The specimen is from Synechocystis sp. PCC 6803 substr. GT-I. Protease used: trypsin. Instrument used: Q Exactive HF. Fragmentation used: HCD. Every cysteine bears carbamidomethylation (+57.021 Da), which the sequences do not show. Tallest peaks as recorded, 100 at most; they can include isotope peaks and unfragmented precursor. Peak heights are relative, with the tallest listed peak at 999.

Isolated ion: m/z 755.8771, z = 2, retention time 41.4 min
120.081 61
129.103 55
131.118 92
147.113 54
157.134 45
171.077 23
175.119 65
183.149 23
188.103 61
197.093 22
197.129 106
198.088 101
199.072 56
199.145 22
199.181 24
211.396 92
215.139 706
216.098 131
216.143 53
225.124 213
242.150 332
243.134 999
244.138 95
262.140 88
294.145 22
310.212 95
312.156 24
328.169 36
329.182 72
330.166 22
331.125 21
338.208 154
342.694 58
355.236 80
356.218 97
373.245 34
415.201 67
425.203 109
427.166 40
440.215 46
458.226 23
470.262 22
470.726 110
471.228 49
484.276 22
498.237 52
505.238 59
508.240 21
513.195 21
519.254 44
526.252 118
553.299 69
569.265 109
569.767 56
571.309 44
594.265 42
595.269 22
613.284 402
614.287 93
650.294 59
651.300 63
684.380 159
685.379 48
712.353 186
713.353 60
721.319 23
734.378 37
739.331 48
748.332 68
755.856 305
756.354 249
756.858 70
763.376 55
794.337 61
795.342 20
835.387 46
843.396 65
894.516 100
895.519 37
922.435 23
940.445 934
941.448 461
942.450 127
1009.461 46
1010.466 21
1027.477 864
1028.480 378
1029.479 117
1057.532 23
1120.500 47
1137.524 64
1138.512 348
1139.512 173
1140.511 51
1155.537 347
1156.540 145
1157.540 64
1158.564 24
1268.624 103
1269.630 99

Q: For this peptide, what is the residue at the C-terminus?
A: That is lysine (K).

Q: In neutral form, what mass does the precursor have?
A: Evaluating 2 × (m/z − 1.00728) gives 1509.740 Da.

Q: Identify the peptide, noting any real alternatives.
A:
- ELIQSPMVSTYDK | confident

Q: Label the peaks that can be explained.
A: 129.103 y1-H2O, 147.113 y1, 188.103 internal QS-CO, 198.088 internal QS-H2O, 215.139 a2, 216.098 internal QS, 216.143 a2 M+1, 225.124 b2-H2O, 242.150 internal IQ, 243.134 b2, 244.138 b2 M+1, 262.140 y2, 328.169 internal PMV, 329.182 internal IQS, 338.208 b3-H2O, 355.236 internal LIQ, 356.218 b3, 415.201 internal SPMV, 425.203 y3, 470.726 y8²⁺, 471.228 y8²⁺ M+1, 484.276 b4, 505.238 y9-H2O²⁺, 508.240 y4-H2O, 526.252 y4, 553.299 b5-H2O, 569.265 y10-H2O²⁺, 569.767 y10-H2O²⁺ M+1, 571.309 b5, 613.284 y5, 614.287 y5 M+1, 712.353 y6, 713.353 y6 M+1, 843.396 y7, 922.435 y8-H2O, 940.445 y8, 941.448 y8 M+1, 942.450 y8 M+2, 1009.461 y9-H2O, 1010.466 y9-H2O M+1, 1027.477 y9, 1028.480 y9 M+1, 1029.479 y9 M+2, 1137.524 y10-H2O, 1138.512 y10-NH3, 1139.512 y10-NH3 M+1, 1140.511 y10-NH3 M+2, 1155.537 y10, 1156.540 y10 M+1, 1157.540 y10 M+2, 1268.624 y11, 1269.630 y11 M+1

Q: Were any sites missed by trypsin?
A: No missed sites.